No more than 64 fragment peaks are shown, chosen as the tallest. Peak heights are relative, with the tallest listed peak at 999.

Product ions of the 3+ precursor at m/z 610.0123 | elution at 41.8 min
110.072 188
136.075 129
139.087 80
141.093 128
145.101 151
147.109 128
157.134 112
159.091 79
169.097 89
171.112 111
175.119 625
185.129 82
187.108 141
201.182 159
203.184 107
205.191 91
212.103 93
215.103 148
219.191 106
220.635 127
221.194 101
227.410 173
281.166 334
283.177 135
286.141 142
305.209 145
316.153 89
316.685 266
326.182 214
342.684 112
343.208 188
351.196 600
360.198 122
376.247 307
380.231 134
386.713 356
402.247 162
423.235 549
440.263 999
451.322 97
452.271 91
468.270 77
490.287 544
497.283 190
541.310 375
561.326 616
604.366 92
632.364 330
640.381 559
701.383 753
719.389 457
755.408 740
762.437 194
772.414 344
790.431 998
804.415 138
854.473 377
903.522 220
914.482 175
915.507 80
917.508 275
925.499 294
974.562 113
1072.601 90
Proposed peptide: [iTRAQ8plex]-ANAASALAVDVTPPAR
Conf.: very strong, 99%
Mods: an iTRAQ 8-plex tag on the N-terminus
Molecular formula: C72[13C]7H134N23[15N]O25
Calculated monoisotopic mass: 1827.0157 Da
Mass error: -0.4 ppm
Bond coverage: 14 of 15
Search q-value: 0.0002
Neutral mass: 1827.015 Da
Residues the ladder does not order: P14-A15
Peak labels:
mz,ion
440.263,y4
790.431,b6
701.383,b5-H2O
755.408,y7
175.119,y1
561.326,b3
640.381,y6
423.235,y4-NH3
490.287,b2
719.389,b5
854.473,y8
541.310,y5
772.414,b6-H2O
632.364,b4
376.247,b1
925.499,y9
903.522,b7
326.182,y3-NH3
762.437,a6
343.208,y3
215.103,internal VD
286.141,internal AVD
187.108,internal VD-CO
220.635,y4^2+
974.562,b8
157.134,internal AL-CO
171.112,internal AV
169.097,internal PA
185.129,internal AL

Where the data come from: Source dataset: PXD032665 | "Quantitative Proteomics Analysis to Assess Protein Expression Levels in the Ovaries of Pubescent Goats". This sample is of Capra hircus origin. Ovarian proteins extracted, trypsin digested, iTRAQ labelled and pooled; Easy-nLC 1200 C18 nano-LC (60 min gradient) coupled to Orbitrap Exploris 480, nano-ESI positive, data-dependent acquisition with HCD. Sample conditions: strain: Anhui white goat; material: ovary; itraq mix: prepubertal and pubertal ovaries. Enzymatic digestion was performed using trypsin.